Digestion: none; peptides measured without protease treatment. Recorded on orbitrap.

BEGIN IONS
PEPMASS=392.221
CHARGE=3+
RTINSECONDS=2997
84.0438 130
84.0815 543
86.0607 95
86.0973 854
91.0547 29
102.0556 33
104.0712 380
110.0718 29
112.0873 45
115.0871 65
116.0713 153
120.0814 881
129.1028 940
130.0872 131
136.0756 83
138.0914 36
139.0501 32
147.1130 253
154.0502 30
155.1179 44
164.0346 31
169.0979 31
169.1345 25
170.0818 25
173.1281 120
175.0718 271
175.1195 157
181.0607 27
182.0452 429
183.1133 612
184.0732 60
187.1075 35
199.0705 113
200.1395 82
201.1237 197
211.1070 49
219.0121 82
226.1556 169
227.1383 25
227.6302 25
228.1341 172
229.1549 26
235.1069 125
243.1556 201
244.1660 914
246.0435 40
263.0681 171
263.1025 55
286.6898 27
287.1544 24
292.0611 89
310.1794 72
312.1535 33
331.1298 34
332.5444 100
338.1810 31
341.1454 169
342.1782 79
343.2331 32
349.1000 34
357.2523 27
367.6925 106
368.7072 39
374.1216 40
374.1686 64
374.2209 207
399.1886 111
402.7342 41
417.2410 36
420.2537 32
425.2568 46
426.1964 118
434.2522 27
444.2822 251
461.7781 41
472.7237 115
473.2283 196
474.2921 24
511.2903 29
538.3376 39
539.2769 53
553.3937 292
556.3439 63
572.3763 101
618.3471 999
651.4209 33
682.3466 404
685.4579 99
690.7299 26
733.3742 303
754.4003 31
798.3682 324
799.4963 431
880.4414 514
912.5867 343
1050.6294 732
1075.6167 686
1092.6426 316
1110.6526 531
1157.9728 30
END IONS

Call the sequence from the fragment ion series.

The neutral mass is 1173.641 Da for the 3+ precursor at m/z 392.221.

With water plus a proton (19.018) as the starting point, the y ladder from the C-terminus reads:
y1 147.1130: +128.0952 = K
y2 244.1660: +97.0530 = P
y3 357.2523: +113.0863 = L/I
y4 444.2822: +87.0299 = S
y5 572.3763: +128.0941 = K
y6 685.4579: +113.0816 = L/I
y7 799.4963: +114.0384 = N
y8 912.5867: +113.0904 = L/I
How far from the last y ion to MH+? 262.06 = a gap (could be D + M(+15.99), or M + M, in either order)

Reading, N- to C-terminus: {262.06}LNLKSLPK (unresolved stretches are given as masses). L stands for leucine or isoleucine, which have the same mass.

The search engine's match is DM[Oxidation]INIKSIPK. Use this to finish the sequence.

- DM[Oxidation]: calculated 262.062, observed 262.06
Its calculated mass is 1173.643 Da, and the precursor gives 1173.641.

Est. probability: 99%
Fragment matches: 147.1130 is y1, 244.1660 is y2, 357.2523 is y3, 444.2822 is y4, 572.3763 is y5, 286.6898 is y5++, 685.4579 is y6, 343.2331 is y6++, 799.4963 is y7, 912.5867 is y8, 263.0681 is b2, 129.1028 is y1-H2O, 130.0872 is y1-NH3, 226.1556 is y2-H2O, 227.1383 is y2-NH3, 199.0705 is b2-CH4SO, 312.1535 is b3-CH4SO, 426.1964 is b4-CH4SO, 84.0815 is K-NH3 immonium, 86.0973 is L/I immonium